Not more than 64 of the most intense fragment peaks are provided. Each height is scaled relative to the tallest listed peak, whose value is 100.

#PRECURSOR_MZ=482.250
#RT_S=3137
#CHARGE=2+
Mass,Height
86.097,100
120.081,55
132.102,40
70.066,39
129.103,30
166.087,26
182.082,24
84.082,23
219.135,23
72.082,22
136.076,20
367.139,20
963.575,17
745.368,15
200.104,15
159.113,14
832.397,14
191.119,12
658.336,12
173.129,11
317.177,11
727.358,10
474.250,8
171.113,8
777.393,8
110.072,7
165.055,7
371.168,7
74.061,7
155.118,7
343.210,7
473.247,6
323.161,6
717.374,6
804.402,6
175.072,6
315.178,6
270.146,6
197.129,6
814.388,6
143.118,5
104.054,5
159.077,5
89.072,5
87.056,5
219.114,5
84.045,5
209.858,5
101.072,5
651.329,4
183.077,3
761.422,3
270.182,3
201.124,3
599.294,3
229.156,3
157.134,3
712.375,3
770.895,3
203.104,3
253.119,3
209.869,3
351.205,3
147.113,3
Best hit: SVRMPSSSL [99%]
Molecular formula: C39H70N12O14S | Share of listed intensity explained: 46% | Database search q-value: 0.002 | Source protein: Zinc finger C3H1 domain-containing protein (ZFC3H1, O60293) | Residues: 116-124 | Protein's organism: Homo sapiens
Marked peaks: {"y1": 132.102, "y2": 219.135, "y7": 777.393, "b3": 343.210, "b4": 474.250, "b6": 658.336, "b7": 745.368, "b8": 832.397, "y2-H2O": 201.124, "b7-H2O": 727.358, "b8-H2O": 814.388, "a2": 159.113, "a7": 717.374, "a8": 804.402, "precursor-H2O++": 473.247, "internal SS": 175.072, "imm P": 70.066, "imm V": 72.082, "imm L/I": 86.097, "imm M": 104.054}

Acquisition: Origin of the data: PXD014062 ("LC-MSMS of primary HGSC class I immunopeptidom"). The biological source of the sample is Homo sapiens. Sample details: material: ovarian tumor tissue; clinical group: high-grade serous ovarian carcinoma; extract: MHC class I immunoprecipitated peptides (W6/32). Protease treatment was omitted before the peptides were measured. Spectra were acquired on Q Exactive HF.